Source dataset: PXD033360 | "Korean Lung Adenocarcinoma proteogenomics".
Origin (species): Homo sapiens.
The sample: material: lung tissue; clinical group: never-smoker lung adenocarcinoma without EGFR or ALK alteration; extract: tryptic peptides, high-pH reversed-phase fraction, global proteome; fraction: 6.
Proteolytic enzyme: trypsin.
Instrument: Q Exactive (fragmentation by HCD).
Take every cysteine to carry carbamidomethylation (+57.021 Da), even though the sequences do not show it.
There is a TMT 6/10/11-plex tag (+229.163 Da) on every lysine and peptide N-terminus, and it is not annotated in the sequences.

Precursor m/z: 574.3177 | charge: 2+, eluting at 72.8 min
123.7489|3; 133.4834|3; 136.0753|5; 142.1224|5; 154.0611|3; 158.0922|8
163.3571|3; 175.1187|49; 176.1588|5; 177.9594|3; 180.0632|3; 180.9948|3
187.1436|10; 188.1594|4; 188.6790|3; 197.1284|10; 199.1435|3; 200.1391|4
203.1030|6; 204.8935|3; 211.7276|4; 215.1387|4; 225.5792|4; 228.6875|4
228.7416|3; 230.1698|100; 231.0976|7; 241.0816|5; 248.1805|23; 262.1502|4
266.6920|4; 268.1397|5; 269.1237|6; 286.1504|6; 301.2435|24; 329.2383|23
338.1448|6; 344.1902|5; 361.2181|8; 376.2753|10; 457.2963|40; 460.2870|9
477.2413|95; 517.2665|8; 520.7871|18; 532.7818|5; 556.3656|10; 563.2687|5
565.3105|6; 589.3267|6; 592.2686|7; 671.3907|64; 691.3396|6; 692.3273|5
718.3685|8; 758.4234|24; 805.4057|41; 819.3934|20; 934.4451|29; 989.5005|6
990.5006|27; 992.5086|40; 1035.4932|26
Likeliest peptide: VQVDSSQR
How sure: 99%
Close rivals: none in contention
Molecular formula: C44[13C]4H83N14[15N]O17 | Theoretical neutral mass: 1146.6196 Da | Error: +1.1 ppm | Matched intensity: 54% | Backbone bonds with an ion: 6 of 7 | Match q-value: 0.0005 | Protein: Cysteine-rich motor neuron 1 protein (CRIM1, Q9NZV1) | Position in protein: 997-1004 | Stretches of unproven order: S6-Q7
Matched peaks:
whole tag 230.1698
y4 477.2413
b4 671.3907
y1 175.1187
b2 457.2963
b5 758.4234
a1 301.2435
b1 329.2383
y7 819.3934
b3 556.3656
y1-NH3 158.0922
y5 592.2686
y6 691.3396
precursor-H2O 2+ 565.3105
y2-NH3 286.1504